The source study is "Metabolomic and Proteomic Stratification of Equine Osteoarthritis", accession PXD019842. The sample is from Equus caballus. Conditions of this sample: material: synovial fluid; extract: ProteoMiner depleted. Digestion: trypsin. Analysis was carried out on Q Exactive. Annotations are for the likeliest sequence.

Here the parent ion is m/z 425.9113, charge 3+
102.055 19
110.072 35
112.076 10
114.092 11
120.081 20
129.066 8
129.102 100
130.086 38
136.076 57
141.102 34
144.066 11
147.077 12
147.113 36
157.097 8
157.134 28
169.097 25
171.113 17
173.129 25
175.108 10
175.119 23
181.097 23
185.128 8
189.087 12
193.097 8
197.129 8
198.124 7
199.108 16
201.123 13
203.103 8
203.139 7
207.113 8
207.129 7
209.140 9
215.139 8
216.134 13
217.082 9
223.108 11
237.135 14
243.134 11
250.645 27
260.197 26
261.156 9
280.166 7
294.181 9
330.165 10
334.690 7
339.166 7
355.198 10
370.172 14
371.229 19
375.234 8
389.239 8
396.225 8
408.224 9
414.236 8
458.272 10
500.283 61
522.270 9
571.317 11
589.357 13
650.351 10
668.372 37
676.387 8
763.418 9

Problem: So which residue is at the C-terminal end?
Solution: Lysine (K).

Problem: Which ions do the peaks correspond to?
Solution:
mz,ion
102.055,immonium E
129.102,y1-H2O
130.086,y1-NH3
147.113,y1
157.097,b3^2+
198.124,b2-H2O
199.108,b2-NH3
216.134,b2
260.197,y2
330.165,int(SIE)
371.229,y3-H2O
389.239,y3
396.225,b4-H2O
414.236,b4
589.357,y5
676.387,y6
763.418,y7

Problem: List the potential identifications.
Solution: SKPTVSSSIELK
Match probability: 0.99

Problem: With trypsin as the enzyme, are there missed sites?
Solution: No site was missed.

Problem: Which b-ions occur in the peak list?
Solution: b2, b3 and b4.